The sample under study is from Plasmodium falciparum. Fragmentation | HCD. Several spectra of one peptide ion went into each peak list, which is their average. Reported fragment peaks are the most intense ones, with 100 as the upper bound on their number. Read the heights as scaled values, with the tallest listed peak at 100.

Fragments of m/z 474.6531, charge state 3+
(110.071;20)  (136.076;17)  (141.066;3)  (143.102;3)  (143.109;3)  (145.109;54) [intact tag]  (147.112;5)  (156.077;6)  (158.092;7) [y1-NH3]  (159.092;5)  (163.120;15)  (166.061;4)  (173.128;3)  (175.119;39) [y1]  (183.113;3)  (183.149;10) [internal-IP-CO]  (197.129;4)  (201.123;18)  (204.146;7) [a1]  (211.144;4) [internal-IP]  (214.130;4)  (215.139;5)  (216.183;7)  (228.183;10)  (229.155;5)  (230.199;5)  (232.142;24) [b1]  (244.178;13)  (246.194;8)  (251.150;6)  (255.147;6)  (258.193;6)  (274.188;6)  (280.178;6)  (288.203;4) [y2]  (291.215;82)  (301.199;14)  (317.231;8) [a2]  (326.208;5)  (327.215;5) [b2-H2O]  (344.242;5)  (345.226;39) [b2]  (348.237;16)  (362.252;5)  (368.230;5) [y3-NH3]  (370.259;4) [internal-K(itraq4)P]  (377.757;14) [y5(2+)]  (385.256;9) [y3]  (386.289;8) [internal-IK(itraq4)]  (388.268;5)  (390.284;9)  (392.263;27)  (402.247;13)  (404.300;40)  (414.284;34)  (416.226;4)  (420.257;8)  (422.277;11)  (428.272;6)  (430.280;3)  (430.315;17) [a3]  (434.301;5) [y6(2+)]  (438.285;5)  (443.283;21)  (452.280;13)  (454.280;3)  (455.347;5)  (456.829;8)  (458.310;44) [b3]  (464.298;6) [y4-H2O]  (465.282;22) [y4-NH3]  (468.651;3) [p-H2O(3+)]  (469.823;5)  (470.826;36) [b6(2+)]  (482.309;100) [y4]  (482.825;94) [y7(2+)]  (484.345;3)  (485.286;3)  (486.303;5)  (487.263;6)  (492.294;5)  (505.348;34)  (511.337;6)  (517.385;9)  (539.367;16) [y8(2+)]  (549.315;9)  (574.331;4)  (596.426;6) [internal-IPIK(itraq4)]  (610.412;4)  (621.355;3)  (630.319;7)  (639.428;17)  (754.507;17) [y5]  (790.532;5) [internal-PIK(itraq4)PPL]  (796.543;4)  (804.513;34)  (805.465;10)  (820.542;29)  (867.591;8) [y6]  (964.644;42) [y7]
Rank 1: (itraq4)-SIIPIK(itraq4)PPLR (very strong)
Formula: C62[13C]6H120N16[15N]2O14; Calculated monoisotopic mass: 1420.9373 Da; Share of listed intensity explained: 47%; Bond coverage: 9 of 9; Order not fixed by the main ion series: none